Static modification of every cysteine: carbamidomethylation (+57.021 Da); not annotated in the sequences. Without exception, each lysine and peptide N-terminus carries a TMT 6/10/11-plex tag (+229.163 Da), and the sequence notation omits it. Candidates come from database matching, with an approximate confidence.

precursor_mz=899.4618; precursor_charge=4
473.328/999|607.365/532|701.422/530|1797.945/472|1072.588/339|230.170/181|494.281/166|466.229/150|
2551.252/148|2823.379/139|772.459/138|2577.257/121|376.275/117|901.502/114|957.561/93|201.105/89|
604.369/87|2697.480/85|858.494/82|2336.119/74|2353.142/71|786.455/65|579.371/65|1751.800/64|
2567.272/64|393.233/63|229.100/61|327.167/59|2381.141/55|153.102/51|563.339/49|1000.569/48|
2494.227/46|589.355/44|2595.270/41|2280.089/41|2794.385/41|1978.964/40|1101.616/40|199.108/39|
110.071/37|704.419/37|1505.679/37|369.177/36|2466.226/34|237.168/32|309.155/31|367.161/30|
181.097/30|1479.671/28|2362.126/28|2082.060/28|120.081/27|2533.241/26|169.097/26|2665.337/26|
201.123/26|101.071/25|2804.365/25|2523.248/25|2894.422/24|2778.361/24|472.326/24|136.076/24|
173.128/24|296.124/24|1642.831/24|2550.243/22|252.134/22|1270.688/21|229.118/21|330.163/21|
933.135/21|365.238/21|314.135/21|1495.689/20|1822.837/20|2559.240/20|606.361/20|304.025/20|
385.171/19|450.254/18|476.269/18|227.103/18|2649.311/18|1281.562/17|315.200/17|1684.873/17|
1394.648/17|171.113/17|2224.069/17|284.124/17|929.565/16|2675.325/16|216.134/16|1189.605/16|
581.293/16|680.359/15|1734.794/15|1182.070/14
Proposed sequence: YTLPPGVDPTQVSSSLSPEGTLTVEAPMPK with a calcium ion in place of two protons (+37.947 Da) (unlocalised) (very likely, 90%)
From protein: Heat shock protein beta-1 (HSPB1, P04792)
Position in protein: 142-171
Organism: Homo sapiens
Observed mass: 3593.818 Da
Labelled peaks: 101.07 (Q immonium); 136.08 (Y immonium); 169.10 (AP internal); 171.11 (PT-CO internal); 173.13 (SL-CO internal); 181.10 (PT-H2O internal); 199.11 (PT internal); 201.11 (PM-CO internal); 201.12 (SL internal); 229.10 (PM internal); 229.12 (VE internal); 230.17 (cleaved tag); 237.17 (y2++); 252.13 (PPG internal); 296.12 (DPT-H2O internal); 309.16 (PTQ-H2O internal); 314.14 (DPT internal); 327.17 (PTQ internal); 365.24 (a1); 369.18 (PGVD internal); 376.28 (y1); 393.23 (b1); 466.23 (PPGVD internal); 473.33 (y2); 476.27 (b2-H2O); 494.28 (b2); 579.37 (a3); 589.36 (b3-H2O); 604.37 (y3); 607.37 (b3); 701.42 (y4); 704.42 (b4); 772.46 (y5); 858.49 (b6); 901.50 (y6); 929.57 (a7); 957.56 (b7); 1000.57 (y7); 1072.59 (b8); 1101.62 (y8); 1270.69 (b10); 2280.09 (b20); 2353.14 (a21); 2381.14 (b21); 2466.23 (a22); 2494.23 (b22); 2523.25 (y22); 2567.27 (a23); 2577.26 (b23-H2O); 2595.27 (b23); 2794.39 (y25); 2823.38 (b25); 2894.42 (b26)

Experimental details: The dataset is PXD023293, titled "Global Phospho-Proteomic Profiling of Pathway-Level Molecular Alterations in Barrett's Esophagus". Biological source: Homo sapiens. Sample details: material: esophageal biopsy; multiplexed: Barrett's esophagus, paired adjacent normal and non-Barrett's control biopsies. The proteins underwent trypsin digestion. The spectra were recorded on Q Exactive HF-X. Multiply charged fragments may be listed at their singly charged m/z, since the data were charge-deconvoluted.